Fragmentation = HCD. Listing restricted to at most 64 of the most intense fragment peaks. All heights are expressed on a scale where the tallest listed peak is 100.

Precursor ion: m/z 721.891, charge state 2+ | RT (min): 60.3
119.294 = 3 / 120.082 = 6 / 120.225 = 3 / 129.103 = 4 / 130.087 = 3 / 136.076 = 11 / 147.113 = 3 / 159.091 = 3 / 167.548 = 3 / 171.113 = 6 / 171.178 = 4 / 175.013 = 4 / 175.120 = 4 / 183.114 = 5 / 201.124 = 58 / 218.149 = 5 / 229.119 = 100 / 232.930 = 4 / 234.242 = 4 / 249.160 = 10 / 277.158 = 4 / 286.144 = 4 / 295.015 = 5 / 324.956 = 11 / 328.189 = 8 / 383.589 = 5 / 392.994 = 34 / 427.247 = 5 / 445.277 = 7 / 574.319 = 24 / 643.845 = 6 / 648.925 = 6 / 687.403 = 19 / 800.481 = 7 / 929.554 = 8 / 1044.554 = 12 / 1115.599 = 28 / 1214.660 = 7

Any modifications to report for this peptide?
Modifications to report: none.

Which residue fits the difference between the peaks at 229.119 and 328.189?
The gap comes to 99.070. The residue that fits is valine (V), residue mass 99.068.

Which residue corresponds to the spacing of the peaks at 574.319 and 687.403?
The observed gap, 113.084, agrees with the residue mass of leucine or isoleucine (L/I), 113.084.

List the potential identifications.
VEVADELLENLAK
How sure: 0.99
Other candidates: -

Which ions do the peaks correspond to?
b2: 229.119
a2: 201.124
y10: 1115.599
y5: 574.319
y6: 687.403
y9: 1044.554
b3: 328.189
y7: 800.481
y4: 445.277
y11: 1214.660
int(VA): 171.113
y2: 218.149
y1-H2O: 129.103
y1-NH3: 130.087
y1: 147.113

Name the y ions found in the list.
y1, y2, y4, y5, y6, y7, y9, y10 and y11.